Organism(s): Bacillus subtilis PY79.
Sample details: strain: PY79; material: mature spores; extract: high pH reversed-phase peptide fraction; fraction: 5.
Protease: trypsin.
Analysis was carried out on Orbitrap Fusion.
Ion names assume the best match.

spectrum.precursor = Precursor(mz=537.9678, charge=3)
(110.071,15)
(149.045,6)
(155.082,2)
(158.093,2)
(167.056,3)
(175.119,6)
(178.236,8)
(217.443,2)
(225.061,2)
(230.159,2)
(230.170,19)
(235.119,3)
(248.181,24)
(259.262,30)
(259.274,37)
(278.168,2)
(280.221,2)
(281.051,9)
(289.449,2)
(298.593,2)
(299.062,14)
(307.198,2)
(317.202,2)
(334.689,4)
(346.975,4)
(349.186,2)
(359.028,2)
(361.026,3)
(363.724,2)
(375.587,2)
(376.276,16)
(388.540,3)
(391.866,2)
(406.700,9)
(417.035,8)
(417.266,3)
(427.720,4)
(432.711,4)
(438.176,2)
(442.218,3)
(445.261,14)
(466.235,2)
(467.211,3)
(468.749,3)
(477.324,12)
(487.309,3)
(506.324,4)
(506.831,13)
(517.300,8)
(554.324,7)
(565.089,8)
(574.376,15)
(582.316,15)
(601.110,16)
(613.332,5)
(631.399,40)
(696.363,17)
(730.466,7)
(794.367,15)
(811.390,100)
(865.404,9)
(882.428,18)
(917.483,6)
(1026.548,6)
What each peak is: {"110.071": "immonium H", "155.082": "int. GP", "230.159": "y2-18^2+", "230.170": "tag ion", "307.198": "y4-18^2+", "317.202": "b1", "376.276": "y1", "417.266": "a2", "432.711": "b6-18^2+", "438.176": "int. HNDA", "445.261": "b2", "477.324": "y2", "554.324": "a3", "574.376": "y3", "582.316": "b3", "631.399": "y4", "696.363": "b4", "730.466": "y5", "794.367": "b5-17", "811.390": "b5", "865.404": "b6-17", "882.428": "b6"}
Likeliest peptide: (+229.16)-SQHNDAVGPTK(+229.16)
ID confidence: 99%
Mods: a TMT 6/10/11-plex tag on the N-terminus and a TMT 6/10/11-plex tag on K11; Mass error: +2.1 ppm; Share of listed intensity explained: 55%; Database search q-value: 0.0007; Source protein: Catabolic NAD-specific glutamate dehydrogenase RocG (rocG, P39633); Taxon: Bacillus subtilis; Order taken from the database: none